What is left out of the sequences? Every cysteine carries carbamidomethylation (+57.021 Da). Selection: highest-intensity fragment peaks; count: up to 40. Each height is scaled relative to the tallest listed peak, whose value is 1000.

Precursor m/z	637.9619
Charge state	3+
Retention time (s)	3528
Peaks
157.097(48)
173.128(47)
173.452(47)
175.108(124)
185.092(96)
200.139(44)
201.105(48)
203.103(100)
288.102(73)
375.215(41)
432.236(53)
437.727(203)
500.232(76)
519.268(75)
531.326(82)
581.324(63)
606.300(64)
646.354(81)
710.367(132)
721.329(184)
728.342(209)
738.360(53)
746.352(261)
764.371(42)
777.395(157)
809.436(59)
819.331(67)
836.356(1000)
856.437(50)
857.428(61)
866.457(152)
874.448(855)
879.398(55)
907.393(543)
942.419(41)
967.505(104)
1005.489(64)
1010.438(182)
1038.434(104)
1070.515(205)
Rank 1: RFAGSSDDAMPMDRIDK
Est. probability: 99%
Alternatives: nothing close
Explained intensity: 71%
Fragment ions: 375.215: b3; 432.236: b4; 437.727: y7++; 500.232: internal PMDR; 519.268: b5; 531.326: y4; 606.300: b6; 646.354: y5; 721.329: b7; 728.342: internal PMDRID; 777.395: y6; 819.331: b8-NH3; 836.356: b8; 856.437: y7-H2O; 857.428: y7-NH3; 874.448: y7; 879.398: a9; 907.393: b9; 1005.489: y8; 1010.438: a10; 1038.434: b10

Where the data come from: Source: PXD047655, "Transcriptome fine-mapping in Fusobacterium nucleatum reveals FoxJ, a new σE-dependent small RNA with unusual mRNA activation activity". Source organism: Fusobacterium nucleatum subsp. nucleatum ATCC 23726. Sample conditions: strain: ATCC 23726; material: cells; genome: NZ_CP028109.1. The sample was digested using trypsin. Acquisition: HCD on Orbitrap Fusion.